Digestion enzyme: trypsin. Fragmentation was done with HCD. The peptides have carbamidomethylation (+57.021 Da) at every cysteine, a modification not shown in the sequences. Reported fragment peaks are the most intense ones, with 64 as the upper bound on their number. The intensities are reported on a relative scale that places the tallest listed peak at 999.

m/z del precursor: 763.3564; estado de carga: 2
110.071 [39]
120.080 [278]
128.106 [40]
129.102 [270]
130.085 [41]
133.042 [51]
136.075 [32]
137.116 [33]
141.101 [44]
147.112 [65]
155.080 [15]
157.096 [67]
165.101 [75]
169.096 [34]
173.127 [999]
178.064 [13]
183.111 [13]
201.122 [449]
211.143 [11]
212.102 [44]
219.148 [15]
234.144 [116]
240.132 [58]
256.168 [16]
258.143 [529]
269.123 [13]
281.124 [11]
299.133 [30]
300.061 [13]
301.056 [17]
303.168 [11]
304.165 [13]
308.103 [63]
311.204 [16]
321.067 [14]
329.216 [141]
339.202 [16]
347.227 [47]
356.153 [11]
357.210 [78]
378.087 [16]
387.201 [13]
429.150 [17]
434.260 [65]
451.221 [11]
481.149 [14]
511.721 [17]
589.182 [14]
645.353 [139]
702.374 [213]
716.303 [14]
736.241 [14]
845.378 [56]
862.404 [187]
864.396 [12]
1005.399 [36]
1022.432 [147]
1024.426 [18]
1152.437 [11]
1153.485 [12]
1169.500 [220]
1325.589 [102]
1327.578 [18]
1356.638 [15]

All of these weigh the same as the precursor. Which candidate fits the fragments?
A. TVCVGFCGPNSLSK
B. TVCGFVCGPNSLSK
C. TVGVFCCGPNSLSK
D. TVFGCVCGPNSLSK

C (TVGVFCCGPNSLSK). Number of matched b and y ions: 9 for A, 9 for B, 14 for C and 9 for D.

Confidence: almost certain, 99%
Fragment assignments: y1 +K at 147.112 | y2 +S at 234.144 | y3 +L at 347.227 | y4 +S at 434.260 | y6 +PN at 645.353 | y7 +G at 702.374 | y8 +C at 862.404 | y9 +C at 1022.432 | y9++ at 511.721 | y10 +F at 1169.500 | y12 +GV at 1325.589 | b2 +TV at 201.122 | b3 +G at 258.143 | b4 +V at 357.210 | y1-H2O at 129.102 | y1-NH3 at 130.085 | y3-H2O at 329.216 | y8-NH3 at 845.378 | y9-NH3 at 1005.399 | b2-H2O at 183.111 | b3-H2O at 240.132 | b4-H2O at 339.202 | a2 at 173.127 | GP internal at 155.080 | VG internal at 157.096 | PN internal at 212.102 | GPN internal at 269.123 | PNS-H2O internal at 281.124 | PNS internal at 299.133 | GVF internal at 304.165 | FC internal at 308.103 | CC internal at 321.067 | GPNS internal at 356.153 | CCG internal at 378.087 | CGPN internal at 429.150 | imm F at 120.080 | imm C(cam) at 133.042